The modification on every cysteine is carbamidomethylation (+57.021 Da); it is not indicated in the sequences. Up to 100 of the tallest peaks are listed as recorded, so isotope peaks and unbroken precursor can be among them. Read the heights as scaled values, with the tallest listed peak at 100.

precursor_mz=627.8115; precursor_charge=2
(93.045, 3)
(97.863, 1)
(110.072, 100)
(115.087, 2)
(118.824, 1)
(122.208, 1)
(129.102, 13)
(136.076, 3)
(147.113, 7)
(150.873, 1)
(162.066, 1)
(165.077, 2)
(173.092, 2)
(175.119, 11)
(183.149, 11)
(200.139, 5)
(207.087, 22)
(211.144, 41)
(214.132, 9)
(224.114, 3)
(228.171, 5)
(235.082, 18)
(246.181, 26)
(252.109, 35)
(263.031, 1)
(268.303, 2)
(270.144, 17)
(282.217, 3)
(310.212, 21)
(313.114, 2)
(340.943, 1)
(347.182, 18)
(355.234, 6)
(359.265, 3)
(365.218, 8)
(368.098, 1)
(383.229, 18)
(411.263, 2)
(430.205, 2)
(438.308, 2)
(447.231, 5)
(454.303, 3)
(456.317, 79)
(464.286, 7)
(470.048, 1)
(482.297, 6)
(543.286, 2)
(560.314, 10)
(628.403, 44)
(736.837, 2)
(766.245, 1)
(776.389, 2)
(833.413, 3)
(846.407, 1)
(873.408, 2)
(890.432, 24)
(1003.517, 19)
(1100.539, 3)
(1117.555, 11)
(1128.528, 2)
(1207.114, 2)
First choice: HNLGGSEIGTNR
Match confidence: 0.99
Elemental formula: C50H83N19O19
Calculated mass: 1253.6113 Da
Share of listed intensity explained: 40%
Bonds covered: 8 of 11
Source protein: ATP-dependent 6-phosphofructokinase subunit alpha (PFK1, P16861)
Peptide ends: one end was not made by the enzyme
Order not fixed by the main ion series: S6-E7, G9-N11
Labelled peaks: 110.072 imm(H); 252.109 b2; 890.432 y9; 1003.517 y10; 347.182 b3-H2O; 235.082 b2-NH3; 1117.555 y11; 175.119 y1; 560.314 y5; 447.231 y4; 833.413 y8; 224.114 a2; 1100.539 y11-NH3; 430.205 y4-NH3; 873.408 y9-NH3; 776.389 y7; 543.286 y5-NH3

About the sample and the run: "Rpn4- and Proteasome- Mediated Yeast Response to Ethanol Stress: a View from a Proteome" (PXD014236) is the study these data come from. Source species: Saccharomyces cerevisiae. Baker's yeast strains (wild type, RPN4 deletion, and reduced-proteasome PRE1 promoter mutant) were exposed briefly to ethanol. The proteomes were compared to see how the ubiquitin-proteasome system and Rpn4 shape the ethanol stress response. Sample conditions: medium: YPD. The proteins underwent trypsin digestion. Spectra from Q Exactive HF.